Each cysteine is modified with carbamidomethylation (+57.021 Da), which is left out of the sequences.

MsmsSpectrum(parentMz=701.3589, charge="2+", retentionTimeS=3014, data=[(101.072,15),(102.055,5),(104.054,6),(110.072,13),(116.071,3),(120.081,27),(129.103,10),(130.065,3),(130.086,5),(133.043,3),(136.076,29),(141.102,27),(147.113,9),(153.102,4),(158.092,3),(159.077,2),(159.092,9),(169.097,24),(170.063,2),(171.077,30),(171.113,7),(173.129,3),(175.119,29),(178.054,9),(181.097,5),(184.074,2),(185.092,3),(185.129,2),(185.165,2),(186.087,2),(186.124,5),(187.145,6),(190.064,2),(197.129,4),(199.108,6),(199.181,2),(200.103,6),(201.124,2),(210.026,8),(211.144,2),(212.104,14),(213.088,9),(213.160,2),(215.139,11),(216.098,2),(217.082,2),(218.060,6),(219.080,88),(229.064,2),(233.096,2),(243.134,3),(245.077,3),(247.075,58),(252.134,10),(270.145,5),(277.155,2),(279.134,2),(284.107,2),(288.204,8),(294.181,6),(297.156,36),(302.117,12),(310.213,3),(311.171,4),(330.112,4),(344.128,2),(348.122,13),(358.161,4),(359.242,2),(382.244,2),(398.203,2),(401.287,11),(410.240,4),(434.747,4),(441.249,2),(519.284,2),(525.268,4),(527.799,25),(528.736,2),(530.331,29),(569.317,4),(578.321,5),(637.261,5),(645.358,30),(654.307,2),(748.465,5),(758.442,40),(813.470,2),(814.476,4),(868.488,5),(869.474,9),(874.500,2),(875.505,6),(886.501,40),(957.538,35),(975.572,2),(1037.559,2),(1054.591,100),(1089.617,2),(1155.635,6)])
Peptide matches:
#1 DMTPAQIDEILR | near certain, 99%
Modified residues: none | Elemental formula: C59H100N16O21S | Intensity explained: 71% | Bonds covered: 10 of 11
Peak annotations:
101.072: immonium Q
102.055: immonium E
104.054: immonium M
141.102: PA-CO internal
158.092: y1-NH3
169.097: PA internal
171.113: TP-CO internal
175.119: y1
181.097: TP-H2O internal
199.108: TP internal
200.103: AQ internal
215.139: EI-CO internal
217.082: DE-CO internal
219.080: a2
229.064: b2-H2O
233.096: MT internal
243.134: EI internal
245.077: DE internal
247.075: b2
252.134: TPA-H2O internal
270.145: TPA internal
288.204: y2
297.156: PAQ internal
330.112: b3-H2O
348.122: b3
358.161: IDE internal
398.203: TPAQ internal
401.287: y3
410.240: PAQI internal
434.747: y7-H2O²⁺
519.284: y9-NH3²⁺
525.268: PAQID internal
527.799: y9²⁺
530.331: y4
569.317: y10-H2O²⁺
578.321: y10²⁺
645.358: y5
654.307: PAQIDE internal
758.442: y6
868.488: y7-H2O
869.474: y7-NH3
886.501: y7
957.538: y8
1037.559: y9-NH3
1054.591: y9
1155.635: y10

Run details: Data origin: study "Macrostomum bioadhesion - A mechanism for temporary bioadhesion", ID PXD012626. The sample was prepared from Macrostomum lignano. Sample conditions: strain: DV1; material: tail tissue; extract: deglycosylated. Protease: trypsin. Precursors were fragmented using HCD; instrument: Q Exactive.